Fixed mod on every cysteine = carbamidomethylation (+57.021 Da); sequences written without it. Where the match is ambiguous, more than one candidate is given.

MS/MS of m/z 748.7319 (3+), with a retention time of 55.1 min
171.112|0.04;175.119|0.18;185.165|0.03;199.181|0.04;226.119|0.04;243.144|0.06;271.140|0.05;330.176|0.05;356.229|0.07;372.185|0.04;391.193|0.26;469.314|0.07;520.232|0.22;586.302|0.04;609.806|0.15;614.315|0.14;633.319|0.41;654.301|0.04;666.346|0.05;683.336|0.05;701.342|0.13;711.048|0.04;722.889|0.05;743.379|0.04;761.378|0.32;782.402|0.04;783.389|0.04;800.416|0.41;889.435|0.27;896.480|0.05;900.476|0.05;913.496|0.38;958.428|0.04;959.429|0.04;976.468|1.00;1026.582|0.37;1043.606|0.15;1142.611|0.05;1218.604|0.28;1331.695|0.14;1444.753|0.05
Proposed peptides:
  KNEELSVLLK[+114.0429]SQQLESER: confident
Modified residues: a diglycine remnant of ubiquitin on K10
Theoretical neutral mass: 2243.1757 Da
Bonds covered: 14 of 17
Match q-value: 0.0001
Peak assignments: 976.468 y8 | 800.416 b7 | 633.319 y5 | 913.496 b8 | 1026.582 b9 | 761.378 y6 | 1218.604 y9 | 889.435 y7 | 391.193 y3 | 520.232 y4 | 175.119 y1 | 609.806 y9++ | 1331.695 y10 | 614.315 b5 | 701.342 b6 | 356.229 internal LK[+114.0429] | 469.314 internal LLK[+114.0429] | 243.144 b2 | 722.889 y11++ | 330.176 internal K[+114.0429]S | 666.346 y10++ | 683.336 b6-H2O | 372.185 b3 | 782.402 b7-H2O | 783.389 b7-NH3 | 226.119 b2-NH3

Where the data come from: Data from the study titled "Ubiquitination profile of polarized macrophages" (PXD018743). Taxon: Mus musculus. Conditions of this sample: material: macrophages; treatment: vehicle (PBS); extract: K-ε-GG ubiquitin remnant peptide enrichment. Proteins were cut into peptides with trypsin. Data were collected with HCD fragmentation on Q Exactive.